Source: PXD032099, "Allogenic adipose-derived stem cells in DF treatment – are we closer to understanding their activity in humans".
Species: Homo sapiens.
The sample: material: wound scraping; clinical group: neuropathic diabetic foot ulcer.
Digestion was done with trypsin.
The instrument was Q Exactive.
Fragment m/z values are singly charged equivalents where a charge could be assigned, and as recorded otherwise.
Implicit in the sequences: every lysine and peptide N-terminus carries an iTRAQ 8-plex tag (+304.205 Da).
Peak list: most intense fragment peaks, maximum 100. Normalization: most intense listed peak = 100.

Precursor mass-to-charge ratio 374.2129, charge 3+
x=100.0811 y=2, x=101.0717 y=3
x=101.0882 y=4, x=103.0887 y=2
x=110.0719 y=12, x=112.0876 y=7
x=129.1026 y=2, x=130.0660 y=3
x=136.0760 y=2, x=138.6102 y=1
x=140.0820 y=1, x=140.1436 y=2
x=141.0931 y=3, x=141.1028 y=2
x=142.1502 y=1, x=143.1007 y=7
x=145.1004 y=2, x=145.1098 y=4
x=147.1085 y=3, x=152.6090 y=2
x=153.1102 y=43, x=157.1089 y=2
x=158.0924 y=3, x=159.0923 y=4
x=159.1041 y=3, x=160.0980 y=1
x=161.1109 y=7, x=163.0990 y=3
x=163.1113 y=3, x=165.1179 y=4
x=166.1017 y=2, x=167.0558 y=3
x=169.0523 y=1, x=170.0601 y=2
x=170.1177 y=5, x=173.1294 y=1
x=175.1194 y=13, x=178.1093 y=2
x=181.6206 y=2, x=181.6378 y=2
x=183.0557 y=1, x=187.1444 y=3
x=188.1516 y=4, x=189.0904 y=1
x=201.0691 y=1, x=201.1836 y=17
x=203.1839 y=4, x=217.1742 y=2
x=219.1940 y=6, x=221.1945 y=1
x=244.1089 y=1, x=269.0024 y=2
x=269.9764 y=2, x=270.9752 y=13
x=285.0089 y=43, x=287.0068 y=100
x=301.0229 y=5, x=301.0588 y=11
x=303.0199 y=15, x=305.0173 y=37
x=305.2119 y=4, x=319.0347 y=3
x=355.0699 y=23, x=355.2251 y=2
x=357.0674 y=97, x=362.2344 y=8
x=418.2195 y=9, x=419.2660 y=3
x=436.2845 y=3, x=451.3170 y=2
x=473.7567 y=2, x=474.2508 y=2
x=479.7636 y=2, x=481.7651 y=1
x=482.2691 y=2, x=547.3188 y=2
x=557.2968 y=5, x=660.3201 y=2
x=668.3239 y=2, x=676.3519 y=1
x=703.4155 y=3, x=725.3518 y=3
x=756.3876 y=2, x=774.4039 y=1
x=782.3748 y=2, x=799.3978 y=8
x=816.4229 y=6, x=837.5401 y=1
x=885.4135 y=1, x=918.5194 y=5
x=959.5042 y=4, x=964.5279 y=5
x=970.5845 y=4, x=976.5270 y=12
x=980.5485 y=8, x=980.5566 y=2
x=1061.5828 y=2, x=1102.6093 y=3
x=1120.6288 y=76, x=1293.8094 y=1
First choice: GGQRGWR
Chance of being right: 35%
Next best: another sequence or form, probability 65%
Observed mass: 1119.617 Da
Annotation: [(175.1194, "y1 +R"), (418.2195, "y3 +GW"), (362.2344, "b1 +G"), (547.3188, "b3 +GQ"), (703.4155, "b4 +R"), (473.7567, "b6^2 +GW"), (157.1089, "y1-H2O"), (158.0924, "y1-NH3"), (557.2968, "y4-NH3"), (1120.6288, "precursor"), (101.0717, "Q immonium"), (112.0876, "R-NH3 immonium"), (159.0923, "W immonium"), (305.2119, "cleaved tag")]